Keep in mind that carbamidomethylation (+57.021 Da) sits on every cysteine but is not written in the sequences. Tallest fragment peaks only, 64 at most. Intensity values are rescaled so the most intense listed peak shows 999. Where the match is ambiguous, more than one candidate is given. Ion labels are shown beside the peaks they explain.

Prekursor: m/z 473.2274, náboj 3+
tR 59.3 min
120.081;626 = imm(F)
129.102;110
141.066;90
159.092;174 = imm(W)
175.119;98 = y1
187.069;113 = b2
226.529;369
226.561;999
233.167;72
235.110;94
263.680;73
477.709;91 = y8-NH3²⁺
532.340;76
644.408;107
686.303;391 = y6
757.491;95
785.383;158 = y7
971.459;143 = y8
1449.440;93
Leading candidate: ADFLWVGHEGMR
Estimated confidence: 90%
Modifications: none
Monoisotopic mass: 1416.6609 Da
Precursor mass error: -0.3 ppm
Intensity explained: 45%
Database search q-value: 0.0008
Source protein: Terpene cyclase/mutase family member (FOMPIDRAFT_1023482, S8FHP1)
Observed mass: 1416.660 Da

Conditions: Derived from Fomitopsis pinicola. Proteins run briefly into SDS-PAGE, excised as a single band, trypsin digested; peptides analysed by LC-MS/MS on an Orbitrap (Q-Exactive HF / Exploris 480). Protease for the digest: trypsin. MS/MS acquired on Orbitrap Exploris 480.